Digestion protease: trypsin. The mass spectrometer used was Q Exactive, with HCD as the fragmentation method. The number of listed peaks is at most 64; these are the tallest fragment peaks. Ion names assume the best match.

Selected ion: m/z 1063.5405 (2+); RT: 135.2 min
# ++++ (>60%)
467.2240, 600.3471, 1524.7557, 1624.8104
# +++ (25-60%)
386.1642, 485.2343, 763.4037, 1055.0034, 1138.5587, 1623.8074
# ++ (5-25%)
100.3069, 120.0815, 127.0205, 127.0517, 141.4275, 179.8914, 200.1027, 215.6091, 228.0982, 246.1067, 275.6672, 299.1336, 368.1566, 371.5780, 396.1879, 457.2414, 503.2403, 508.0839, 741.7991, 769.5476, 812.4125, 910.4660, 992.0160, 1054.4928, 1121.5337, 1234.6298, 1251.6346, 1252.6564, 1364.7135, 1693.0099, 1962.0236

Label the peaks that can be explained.
600.35	y5
763.40	y6 +Y
910.47	y7 +F
1138.56	y9 +NN
1251.63	y10 +L
1364.71	y11 +L
1524.76	y12 +C(+57.02)
1623.81	y13 +V
812.41	y13^2+
246.11	b3 +SGT
503.24	b6 +ASV
1121.53	y9-NH3
1234.63	y10-NH3
127.05	b2-H2O
228.10	b3-H2O
299.13	b4-H2O
386.16	b5-H2O
485.23	b6-H2O
1055.00	p-NH3^2+
120.08	imm(F)
1624.81	y13 iso1

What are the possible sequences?
SGTASVVC(+57.02)LLNNFYPREAK
Certainty: 99%
Next best: none close

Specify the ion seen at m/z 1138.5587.
Peak m/z 1138.5587 -> y9: the last 9 residues (NNFYPREAK), charge 1+.

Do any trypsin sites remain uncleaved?
Missed cleavage count: 1; located after R16.

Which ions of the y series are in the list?
y5, y6, y7, y9, y10, y11, y12 and y13.

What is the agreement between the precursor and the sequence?
With a calculated m/z of 1063.5386, the error comes to +1.8 ppm.